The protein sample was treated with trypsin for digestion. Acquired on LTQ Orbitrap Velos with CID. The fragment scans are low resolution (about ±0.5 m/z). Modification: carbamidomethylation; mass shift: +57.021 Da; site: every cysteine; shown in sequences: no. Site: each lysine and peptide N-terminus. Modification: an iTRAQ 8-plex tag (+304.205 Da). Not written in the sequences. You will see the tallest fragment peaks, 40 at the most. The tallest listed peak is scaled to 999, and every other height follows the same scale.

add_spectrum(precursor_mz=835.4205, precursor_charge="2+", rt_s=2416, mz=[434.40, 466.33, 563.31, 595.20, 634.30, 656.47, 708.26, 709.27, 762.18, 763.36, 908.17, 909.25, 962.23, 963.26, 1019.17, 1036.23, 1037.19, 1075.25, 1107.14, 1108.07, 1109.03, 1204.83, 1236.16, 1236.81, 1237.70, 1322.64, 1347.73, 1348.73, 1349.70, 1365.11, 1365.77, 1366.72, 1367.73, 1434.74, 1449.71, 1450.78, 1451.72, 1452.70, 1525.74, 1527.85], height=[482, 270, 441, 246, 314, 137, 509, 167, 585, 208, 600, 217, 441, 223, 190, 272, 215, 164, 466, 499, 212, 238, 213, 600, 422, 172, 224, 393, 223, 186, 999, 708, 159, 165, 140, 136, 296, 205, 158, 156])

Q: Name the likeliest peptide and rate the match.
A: EEAQAEIEQYR [99%]

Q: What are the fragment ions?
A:
* 434.40 = b1
* 466.33 = y3
* 563.31 = b2
* 595.20 = y4
* 634.30 = b3
* 708.26 = y5
* 709.27 = y5 M+1
* 762.18 = b4
* 763.36 = b4 M+1
* 908.17 = y7
* 909.25 = y7 M+1
* 962.23 = b6
* 963.26 = b6 M+1
* 1036.23 = y8
* 1037.19 = y8 M+1
* 1075.25 = b7
* 1107.14 = y9
* 1236.81 = y10
* 1237.70 = y10 M+1

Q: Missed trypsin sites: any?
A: Count: 0.

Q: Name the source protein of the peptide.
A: V-type proton ATPase subunit G (Atp6v1g1, B2GUV5, Rattus norvegicus), residues 38 to 48; the same sequence is also encoded elsewhere (other genes: 1).

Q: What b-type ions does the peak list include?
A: b1, b2, b3, b4, b6 and b7.

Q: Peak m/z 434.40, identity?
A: m/z 434.40 is identified as b1, representing the first residue (E), charge 1+.